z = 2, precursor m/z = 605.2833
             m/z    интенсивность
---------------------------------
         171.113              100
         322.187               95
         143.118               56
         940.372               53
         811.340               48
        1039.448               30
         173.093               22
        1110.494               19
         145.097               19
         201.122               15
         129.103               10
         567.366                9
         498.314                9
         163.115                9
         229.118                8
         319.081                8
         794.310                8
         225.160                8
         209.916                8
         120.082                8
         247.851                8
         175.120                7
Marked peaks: immonium F (120.082); a2 (143.118); b2 (171.113); y1 (175.120); internal-VE-CO (201.122); internal-VE (229.118); y2 (322.187); y6-NH3 (794.310); y6 (811.340); y7 (940.372); y8 (1039.448); y9 (1110.494)
Peptide call: VAVENMEDFR
Confidence in the match: firm
Alternative assignments: none close
Modified residues: none
Elemental formula: C51H80N14O18S
Matched intensity: 80%
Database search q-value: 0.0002

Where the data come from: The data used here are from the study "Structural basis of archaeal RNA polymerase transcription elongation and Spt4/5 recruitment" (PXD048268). Sample from Pyrococcus furiosus. Recorded for this sample: strain: HisOnly; material: His-tag affinity eluate from cell lysate; genotype: plasmid expressing 6xHis-tag only; treatment: pulldown bait: His-tag only (control); time: 12 hours growth; medium: half-strength SME with yeast extract, peptone, pyruvate; setting: 95 °C, anaerobic. Enzyme used for proteolysis: trypsin. The mass spectrometer was Q Exactive HF.